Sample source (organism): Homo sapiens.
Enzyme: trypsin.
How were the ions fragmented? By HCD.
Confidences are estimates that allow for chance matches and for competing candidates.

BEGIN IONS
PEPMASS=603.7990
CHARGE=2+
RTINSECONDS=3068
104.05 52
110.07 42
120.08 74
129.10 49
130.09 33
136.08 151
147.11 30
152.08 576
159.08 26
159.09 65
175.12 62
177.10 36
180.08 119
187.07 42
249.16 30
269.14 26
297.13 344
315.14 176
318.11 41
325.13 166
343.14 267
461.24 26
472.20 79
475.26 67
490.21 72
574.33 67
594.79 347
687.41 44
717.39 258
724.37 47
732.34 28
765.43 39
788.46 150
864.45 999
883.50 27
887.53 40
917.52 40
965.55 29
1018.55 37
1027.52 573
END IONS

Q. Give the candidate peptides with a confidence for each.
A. (+42.01)-HYFIEVNSR (99%)

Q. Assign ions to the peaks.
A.
864.45: y7
152.08: a1
1027.52: y8
594.79: p-H2O++
343.14: b2
717.39: y6
315.14: a2
325.13: b2-H2O
136.08: imm. Y
180.08: b1
472.20: b3-H2O
120.08: imm. F
490.21: b3
475.26: y4
175.12: y1
110.07: imm. H
732.34: b5
Looks chimeric with: GEMVTILAQSR, charge 2, m/z 602.82; its peaks: b2 187.07, b3 318.11, y4 461.24, y5 574.33, y6 687.41, y7 788.46, y8 887.53